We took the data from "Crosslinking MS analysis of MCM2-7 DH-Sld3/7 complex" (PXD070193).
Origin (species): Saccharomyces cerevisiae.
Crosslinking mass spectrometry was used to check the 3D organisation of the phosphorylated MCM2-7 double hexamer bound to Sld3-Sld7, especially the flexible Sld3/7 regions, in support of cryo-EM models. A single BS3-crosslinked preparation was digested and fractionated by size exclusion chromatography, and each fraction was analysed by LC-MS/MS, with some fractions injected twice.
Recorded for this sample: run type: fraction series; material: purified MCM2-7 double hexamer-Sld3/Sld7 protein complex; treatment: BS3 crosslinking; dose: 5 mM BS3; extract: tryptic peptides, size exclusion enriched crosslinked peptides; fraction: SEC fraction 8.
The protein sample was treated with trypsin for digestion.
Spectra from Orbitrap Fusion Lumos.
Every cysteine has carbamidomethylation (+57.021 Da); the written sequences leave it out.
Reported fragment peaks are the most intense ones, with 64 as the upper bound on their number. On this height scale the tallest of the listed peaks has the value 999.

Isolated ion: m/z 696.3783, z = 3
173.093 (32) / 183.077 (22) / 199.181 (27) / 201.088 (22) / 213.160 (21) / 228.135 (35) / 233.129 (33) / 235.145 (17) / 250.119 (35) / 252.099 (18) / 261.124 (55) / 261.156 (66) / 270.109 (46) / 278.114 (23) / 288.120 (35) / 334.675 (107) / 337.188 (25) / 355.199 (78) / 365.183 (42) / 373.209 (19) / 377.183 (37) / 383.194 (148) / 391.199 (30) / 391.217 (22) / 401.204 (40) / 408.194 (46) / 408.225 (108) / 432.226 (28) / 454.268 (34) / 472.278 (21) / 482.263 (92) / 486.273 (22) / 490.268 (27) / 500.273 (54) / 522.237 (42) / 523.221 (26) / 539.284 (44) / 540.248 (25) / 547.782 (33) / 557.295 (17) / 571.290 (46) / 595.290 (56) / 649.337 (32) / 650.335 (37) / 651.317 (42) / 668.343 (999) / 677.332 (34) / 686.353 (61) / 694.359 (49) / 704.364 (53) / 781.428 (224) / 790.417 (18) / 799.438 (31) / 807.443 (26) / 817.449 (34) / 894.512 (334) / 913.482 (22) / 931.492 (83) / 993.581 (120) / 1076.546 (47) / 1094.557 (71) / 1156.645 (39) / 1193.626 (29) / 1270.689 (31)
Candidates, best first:
1. EASLVGFINYVLIPYFNK 0.99
PTMs: none | Molecular formula: C102H151N21O26 | Monoisotopic mass: 2086.1139 Da | Matched intensity: 86% | Organism: Saccharomyces cerevisiae | Measured neutral mass: 2086.113 Da | Order taken from the database: E1-A2, N17-K18
Fragment matches:
ion	m/z
y5	668.343
y7	894.512
y6	781.428
b4-H2O	383.194
y8	993.581
y3	408.225
y5 2+	334.675
b5-H2O	482.263
b9	931.492
b10	1094.557
y2	261.156
b7-H2O	686.353
PY internal	261.124
b5	500.273
b7	704.364
b10-H2O	1076.546
b3-H2O	270.109
y4	571.290
PYF internal	408.194
b6-H2O	539.284
y5-NH3	651.317
PYFN internal	522.237
b4	401.204
y9	1156.645
NYV internal	377.183
NY-CO internal	250.119
IN internal	228.135
b3	288.120
b8	817.449
PY-CO internal	233.129
a2	173.093
b8-H2O	799.438
y10	1270.689
y3-NH3	391.199
b11	1193.626
GFIN internal	432.226
INYV internal	490.268
NY internal	278.114
b2-H2O	183.077
b9-H2O	913.482
y6 2+	391.217
b2	201.088
a5	472.278
LV internal	213.160
a4	373.209
b6	557.295